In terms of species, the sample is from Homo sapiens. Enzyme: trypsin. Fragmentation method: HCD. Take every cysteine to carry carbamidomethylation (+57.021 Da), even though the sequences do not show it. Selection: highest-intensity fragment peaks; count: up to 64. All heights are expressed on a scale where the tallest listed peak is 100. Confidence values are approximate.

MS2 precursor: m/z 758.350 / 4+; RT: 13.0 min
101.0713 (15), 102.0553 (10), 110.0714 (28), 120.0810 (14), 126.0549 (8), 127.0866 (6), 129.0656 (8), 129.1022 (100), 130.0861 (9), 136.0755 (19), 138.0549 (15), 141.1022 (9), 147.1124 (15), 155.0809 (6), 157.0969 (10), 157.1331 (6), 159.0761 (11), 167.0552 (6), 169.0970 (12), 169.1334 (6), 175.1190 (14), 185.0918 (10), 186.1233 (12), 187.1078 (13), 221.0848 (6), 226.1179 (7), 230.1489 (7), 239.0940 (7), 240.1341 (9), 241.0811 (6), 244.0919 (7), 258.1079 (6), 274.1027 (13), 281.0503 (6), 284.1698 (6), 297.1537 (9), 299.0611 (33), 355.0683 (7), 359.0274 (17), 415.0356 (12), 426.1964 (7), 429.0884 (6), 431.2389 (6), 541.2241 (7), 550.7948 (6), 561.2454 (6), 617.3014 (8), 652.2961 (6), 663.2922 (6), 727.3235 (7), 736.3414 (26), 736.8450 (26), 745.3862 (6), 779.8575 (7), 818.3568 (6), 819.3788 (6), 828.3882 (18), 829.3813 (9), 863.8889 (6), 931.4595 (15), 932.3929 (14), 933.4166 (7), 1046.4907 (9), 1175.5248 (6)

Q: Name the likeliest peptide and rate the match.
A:
1) TKTDDQENVSADAPSPAQEN(+0.98)GEKGEFHK, probability 0.90

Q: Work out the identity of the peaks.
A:
y1: 147.1124
y2: 284.1698
y3: 431.2389
y5: 617.3014
y8: 931.4595
y9: 1046.4907
y10: 1175.5248
y11²⁺: 652.2961
y13²⁺: 736.3414
y14²⁺: 779.8575
y15²⁺: 828.3882
b2: 230.1489
b5: 561.2454
b7: 818.3568
b8: 932.3929
y1-H2O: 129.1022
y1-NH3: 130.0861
y15-H2O²⁺: 819.3788
b3-H2O²⁺: 157.0969
internal ADA: 258.1079
internal SAD: 274.1027
internal PAQ: 297.1537
internal PAQE: 426.1964
internal PAQEN(+0.98): 541.2241
imm. Q: 101.0713
imm. E: 102.0553
imm. H: 110.0714
imm. F: 120.0810
y13²⁺ 13C: 736.8450

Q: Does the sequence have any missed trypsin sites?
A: It contains 2, located after K2 and K23.

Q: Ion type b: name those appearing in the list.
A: b2, b5, b7 and b8.